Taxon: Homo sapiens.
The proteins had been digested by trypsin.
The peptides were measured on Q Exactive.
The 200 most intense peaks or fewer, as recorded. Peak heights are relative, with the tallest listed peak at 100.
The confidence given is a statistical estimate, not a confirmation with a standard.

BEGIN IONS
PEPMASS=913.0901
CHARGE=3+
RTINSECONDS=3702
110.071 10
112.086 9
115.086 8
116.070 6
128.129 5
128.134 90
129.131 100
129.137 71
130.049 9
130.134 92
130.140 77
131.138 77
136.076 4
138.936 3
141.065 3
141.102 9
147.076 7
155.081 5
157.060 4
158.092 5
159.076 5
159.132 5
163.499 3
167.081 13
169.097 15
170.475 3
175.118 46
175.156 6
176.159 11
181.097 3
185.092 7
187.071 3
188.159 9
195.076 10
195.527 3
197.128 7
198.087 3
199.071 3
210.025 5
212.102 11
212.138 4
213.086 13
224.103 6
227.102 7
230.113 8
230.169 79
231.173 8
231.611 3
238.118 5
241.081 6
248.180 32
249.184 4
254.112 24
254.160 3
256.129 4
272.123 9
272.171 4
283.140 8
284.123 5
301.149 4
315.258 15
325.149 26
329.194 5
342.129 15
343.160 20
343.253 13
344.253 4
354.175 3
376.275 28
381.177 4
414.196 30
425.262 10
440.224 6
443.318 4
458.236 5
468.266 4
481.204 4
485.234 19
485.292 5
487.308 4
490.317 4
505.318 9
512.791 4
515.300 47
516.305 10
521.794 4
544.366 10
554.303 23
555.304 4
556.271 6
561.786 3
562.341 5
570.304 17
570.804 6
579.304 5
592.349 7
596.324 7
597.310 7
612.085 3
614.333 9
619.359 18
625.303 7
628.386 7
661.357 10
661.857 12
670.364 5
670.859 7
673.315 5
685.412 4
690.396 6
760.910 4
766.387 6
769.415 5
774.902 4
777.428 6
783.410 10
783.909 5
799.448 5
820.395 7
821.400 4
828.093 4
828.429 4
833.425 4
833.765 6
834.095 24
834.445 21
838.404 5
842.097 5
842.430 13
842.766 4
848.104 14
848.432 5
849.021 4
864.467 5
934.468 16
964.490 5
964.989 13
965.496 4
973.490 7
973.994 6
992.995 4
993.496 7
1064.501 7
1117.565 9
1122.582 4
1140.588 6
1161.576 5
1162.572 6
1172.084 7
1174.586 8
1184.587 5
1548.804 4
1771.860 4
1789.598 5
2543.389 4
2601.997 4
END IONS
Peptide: (tmt)-LGDLGGGS(ph)RDLS(ph)PEPAPDEGPRR
Match probability: 90%
Modifications: a TMT 6/10/11-plex tag on the N-terminus, phosphorylation on S8 and phosphorylation on S12 | Molecular formula: C105[13C]4H180N33[15N]O44P2 | Calculated mass: 2736.2472 Da | Error: +0.4 ppm | Backbone bonds with an ion: 8 of 22 | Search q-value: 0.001 | Source protein: Bromo adjacent homology domain-containing 1 protein (BAHD1, Q8TBE0) | Neutral mass: 2736.248 Da
Fragment assignments: 175.118 -> y1+ | 485.292 -> y4+ | 614.333 -> y5+ | 343.253 -> b1+ | 515.300 -> b3+ | 628.386 -> b4+ | 685.412 -> b5+ | 799.448 -> b7+ | 158.092 -> y1-NH3+ | 468.266 -> y4-NH3+ | 596.324 -> y5-H2O+ | 597.310 -> y5-NH3+ | 440.224 -> y8-H2O++ | 512.791 -> b9-H3PO4++ | 570.304 -> b10-H3PO4++ | 315.258 -> a1+ | 487.308 -> a3+ | 112.086 -> imm(R-NH3) | 230.169 -> intact tag | 128.129 -> reporter ion | 128.134 -> reporter ion | 129.131 -> reporter ion | 129.137 -> reporter ion | 130.134 -> reporter ion | 130.140 -> reporter ion | 131.138 -> reporter ion | 231.173 -> intact tag isotope | 344.253 -> b1+ isotope | 516.305 -> b3+ isotope | 570.804 -> b10-H3PO4++ isotope